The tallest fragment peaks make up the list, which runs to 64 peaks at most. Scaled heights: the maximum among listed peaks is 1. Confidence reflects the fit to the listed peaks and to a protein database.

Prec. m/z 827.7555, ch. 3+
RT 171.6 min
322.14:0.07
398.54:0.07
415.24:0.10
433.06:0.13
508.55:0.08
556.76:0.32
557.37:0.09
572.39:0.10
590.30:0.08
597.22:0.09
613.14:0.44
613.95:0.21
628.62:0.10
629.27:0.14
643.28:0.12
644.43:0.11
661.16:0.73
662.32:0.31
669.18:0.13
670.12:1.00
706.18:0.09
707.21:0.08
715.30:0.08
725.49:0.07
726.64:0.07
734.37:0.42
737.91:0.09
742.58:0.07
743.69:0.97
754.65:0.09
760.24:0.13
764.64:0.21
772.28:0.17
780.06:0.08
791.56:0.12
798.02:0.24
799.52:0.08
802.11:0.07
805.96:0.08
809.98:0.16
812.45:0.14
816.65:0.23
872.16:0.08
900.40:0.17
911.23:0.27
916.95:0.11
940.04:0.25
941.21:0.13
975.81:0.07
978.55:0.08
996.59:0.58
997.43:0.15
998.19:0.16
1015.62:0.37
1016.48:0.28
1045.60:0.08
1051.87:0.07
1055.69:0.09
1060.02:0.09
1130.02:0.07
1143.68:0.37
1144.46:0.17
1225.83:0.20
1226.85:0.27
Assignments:
322.14	y2 +M(+15.99)R
996.59	y8
1143.68	y9 +F
572.39	y9++
629.27	y10++ +L
734.37	y12++ +PI
791.56	y13++ +D
900.40	b6
1015.62	b7 +D
508.55	b7++
1225.83	b9 +PI
613.14	b9++
670.12	b10++ +L
743.69	b11++ +F
772.28	b12++ +G
978.55	y8-H2O
661.16	b10-H2O++ or y5
911.23	b14++ or y15-H2O++
997.43	y8 13C
1016.48	b7 13C
Peptide call: (+229.16)-AVGWWADPILFGDYPLEM(+15.99)R
Match confidence: strong
Mods: a TMT 6/10/11-plex tag on the N-terminus and oxidation on M18; Precursor mass error: +1.8 ppm; Explained intensity: 55%; Backbone bonds with an ion: 7 of 18; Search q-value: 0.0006; Protein's organism: Paratrimastix pyriformis; Precursor neutral mass: 2480.245 Da; Specificity: one end was not made by the enzyme; Stretches of unproven order: A1-A6, P8-I9, D13-E17, M18-R19

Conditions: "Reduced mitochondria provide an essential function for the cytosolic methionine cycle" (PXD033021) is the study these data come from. Organism: Paratrimastix pyriformis. Experimental condition: material: cells; tmt channels: differential centrifugation subcellular fractions (LOPIT). The digest was prepared with trypsin. MS2 spectra: CID, acquired on Orbitrap Fusion. The fragment scans are low resolution (about ±0.5 m/z).